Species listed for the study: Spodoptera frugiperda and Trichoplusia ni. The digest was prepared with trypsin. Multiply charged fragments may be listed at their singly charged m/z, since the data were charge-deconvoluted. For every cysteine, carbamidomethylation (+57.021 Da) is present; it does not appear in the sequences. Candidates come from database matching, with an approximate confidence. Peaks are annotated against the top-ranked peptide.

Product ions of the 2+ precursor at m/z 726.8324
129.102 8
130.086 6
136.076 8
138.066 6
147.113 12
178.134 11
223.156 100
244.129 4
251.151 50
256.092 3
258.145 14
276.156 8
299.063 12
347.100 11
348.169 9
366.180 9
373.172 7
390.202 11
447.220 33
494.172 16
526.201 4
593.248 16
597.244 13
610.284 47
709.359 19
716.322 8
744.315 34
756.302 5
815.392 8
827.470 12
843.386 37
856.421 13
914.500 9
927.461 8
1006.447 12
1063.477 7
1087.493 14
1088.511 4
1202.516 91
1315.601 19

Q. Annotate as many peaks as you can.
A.
m/z 129.102: y1-18
m/z 130.086: y1-17
m/z 136.076: Y immonium
m/z 147.113: y1
m/z 223.156: a2
m/z 251.151: b2
m/z 258.145: y2-18
m/z 276.156: y2
m/z 348.169: b3-18
m/z 366.180: b3
m/z 373.172: y3-17
m/z 390.202: y3
m/z 447.220: y4
m/z 494.172: int(DCAF)
m/z 526.201: b4
m/z 597.244: b5
m/z 610.284: y5
m/z 709.359: y6
m/z 716.322: a6
m/z 744.315: b6
m/z 815.392: a7
m/z 843.386: b7
m/z 856.421: y7
m/z 927.461: y8
m/z 1006.447: b8
m/z 1063.477: b9
m/z 1087.493: y9
m/z 1202.516: y10
m/z 1315.601: y11

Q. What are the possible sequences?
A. HIDCAFVYGNEK
Confidence in the match: confident

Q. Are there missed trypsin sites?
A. Zero missed sites.

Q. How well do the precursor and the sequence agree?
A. Error in ppm: -0.1 (calculated m/z 726.8325).